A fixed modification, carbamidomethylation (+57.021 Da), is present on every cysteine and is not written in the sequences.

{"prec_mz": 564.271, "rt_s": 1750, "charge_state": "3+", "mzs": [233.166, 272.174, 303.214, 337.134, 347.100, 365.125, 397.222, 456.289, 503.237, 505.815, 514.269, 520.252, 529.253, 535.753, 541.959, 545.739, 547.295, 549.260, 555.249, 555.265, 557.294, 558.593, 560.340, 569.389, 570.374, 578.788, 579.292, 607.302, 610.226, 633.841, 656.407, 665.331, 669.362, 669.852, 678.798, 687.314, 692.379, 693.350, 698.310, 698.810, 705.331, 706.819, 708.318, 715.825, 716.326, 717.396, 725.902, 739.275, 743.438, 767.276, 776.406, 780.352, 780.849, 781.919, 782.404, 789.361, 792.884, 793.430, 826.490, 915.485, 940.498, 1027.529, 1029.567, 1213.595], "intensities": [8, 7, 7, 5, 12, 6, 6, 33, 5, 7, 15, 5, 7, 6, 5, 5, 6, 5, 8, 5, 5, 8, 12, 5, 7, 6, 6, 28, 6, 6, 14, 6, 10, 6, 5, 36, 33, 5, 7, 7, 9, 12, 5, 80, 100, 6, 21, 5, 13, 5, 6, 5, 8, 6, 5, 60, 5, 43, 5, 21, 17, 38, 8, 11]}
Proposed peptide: IFGCGESFTQFNKR
Estimated confidence: almost certain, 99%
Mods: only the fixed ones; Chemical formula: C75H111N21O22S; Share of listed intensity explained: 64%; Backbone bonds with an ion: 10 of 13
Peaks accounted for:
303.214,y2
692.379,y5
793.430,y6
397.222,y6 2+
940.498,y7
1027.529,y8
514.269,y8 2+
578.788,y9 2+
1213.595,y10
607.302,y10 2+
687.314,y11 2+
715.825,y12 2+
789.361,y13 2+
547.295,y4-NH3
776.406,y6-NH3
678.798,y11-NH3 2+
706.819,y12-H2O 2+
780.352,y13-H2O 2+
780.849,y13-NH3 2+
233.166,a2
558.593,precursor-NH3 3+
347.100,int(CGE)
365.125,int(FGC)
579.292,y9 2+ M+1
716.326,y12 2+ M+1

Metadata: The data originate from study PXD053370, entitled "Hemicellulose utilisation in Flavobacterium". The sample analysed here came from Flavobacterium sp. F52. Sample conditions: strain: DSM2064 (UW101); material: whole cells; medium: minimal A medium with xyloglucan. Enzyme: trypsin. The instrument used was Orbitrap Fusion.